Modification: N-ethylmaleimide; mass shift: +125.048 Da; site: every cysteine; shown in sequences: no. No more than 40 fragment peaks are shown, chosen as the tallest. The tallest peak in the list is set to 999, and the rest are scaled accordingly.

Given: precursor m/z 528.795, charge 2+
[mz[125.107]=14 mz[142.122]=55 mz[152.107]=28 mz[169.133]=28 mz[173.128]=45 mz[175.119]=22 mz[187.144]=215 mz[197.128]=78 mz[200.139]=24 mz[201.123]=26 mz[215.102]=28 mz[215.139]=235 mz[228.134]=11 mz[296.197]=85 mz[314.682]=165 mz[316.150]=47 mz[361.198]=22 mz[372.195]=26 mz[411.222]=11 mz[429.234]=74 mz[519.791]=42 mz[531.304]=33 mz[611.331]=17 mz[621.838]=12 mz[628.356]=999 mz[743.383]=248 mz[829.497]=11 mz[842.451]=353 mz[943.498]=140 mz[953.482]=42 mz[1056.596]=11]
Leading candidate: LTVDPGLWR [99%]
Modifications: none
Chemical formula: C49H77N13O13
Precursor neutral mass: 1055.575 Da
Order taken from the database: G6-L7
Ion assignments:
175.12	y1
361.20	y2
531.30	y4
628.36	y5
314.68	y5++
743.38	y6
372.20	y6++
842.45	y7
943.50	y8
215.14	b2
429.23	b4
611.33	y5-NH3
197.13	b2-H2O
296.20	b3-H2O
411.22	b4-H2O
187.14	a2
519.79	p-H2O++
173.13	internal TV-CO
201.12	internal TV
215.10	internal VD
316.15	internal TVD

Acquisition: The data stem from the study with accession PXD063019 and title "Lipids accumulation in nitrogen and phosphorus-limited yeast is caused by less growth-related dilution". Organisms in this study: Yarrowia lipolytica and Rhodotorula toruloides. The sample: strain: IFO0880; material: cells; method: label-free data-dependent acquisition, Orbitrap Fusion Lumos. The proteins had been digested by trypsin. Fragmentation method: HCD.